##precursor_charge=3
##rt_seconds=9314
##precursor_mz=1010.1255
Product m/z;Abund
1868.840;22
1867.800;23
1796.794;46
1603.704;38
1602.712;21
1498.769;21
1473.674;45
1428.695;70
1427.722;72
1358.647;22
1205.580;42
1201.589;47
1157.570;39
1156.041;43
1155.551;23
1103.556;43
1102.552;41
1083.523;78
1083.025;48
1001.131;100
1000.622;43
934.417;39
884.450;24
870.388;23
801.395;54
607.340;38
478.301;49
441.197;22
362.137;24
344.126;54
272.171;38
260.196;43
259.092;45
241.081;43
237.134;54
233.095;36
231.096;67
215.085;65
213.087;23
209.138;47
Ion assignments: y(9)-NH3 at 1083.52, int TE at 231.10, b(2)-H2O at 215.09, b(3)-H2O at 344.13, y(4) at 478.30, y(16) at 1796.79, y(13) at 1473.67, int EE at 259.09, int EE-H2O at 241.08, y(2) at 260.20, y(10) at 1157.57, y(17) 2+ at 934.42, y(14) 13C at 1603.70, y(5) at 607.34, b(2) at 233.10, y(7) at 884.45, b(3) at 362.14, int TE-H2O at 213.09, y(21) 2+ at 1155.55, y(17) at 1867.80, y(15) 2+ at 870.39, y(12) at 1358.65, y(14) at 1602.71
Proposed peptides:
1. MTEEEVETVLAGHEDSNGCINYEAFLK (99%)
Calculated mass: 3027.3478 Da | Error: +2.3 ppm | Intensity explained: 53% | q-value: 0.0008 | Precursor neutral mass: 3027.355 Da | Residues the ladder does not order: M1-T2, E4-V6, E7-L10, S16-N17, G18-I20, N21-Y22, A24-F25, L26-K27

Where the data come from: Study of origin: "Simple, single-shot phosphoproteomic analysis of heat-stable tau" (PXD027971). The study's record names Macaca mulatta and Rattus norvegicus. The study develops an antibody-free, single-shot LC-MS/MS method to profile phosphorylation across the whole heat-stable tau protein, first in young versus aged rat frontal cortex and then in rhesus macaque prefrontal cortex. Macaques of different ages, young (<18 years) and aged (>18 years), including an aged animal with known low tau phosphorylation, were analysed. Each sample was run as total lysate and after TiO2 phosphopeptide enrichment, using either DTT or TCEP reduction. Experimental condition: material: dorsolateral prefrontal cortex; time: 25.3 years of age; age group: aged; extract: heat-stable fraction, total lysate (unenriched). Peptides were generated by digestion with trypsin. Instrument used: Q Exactive.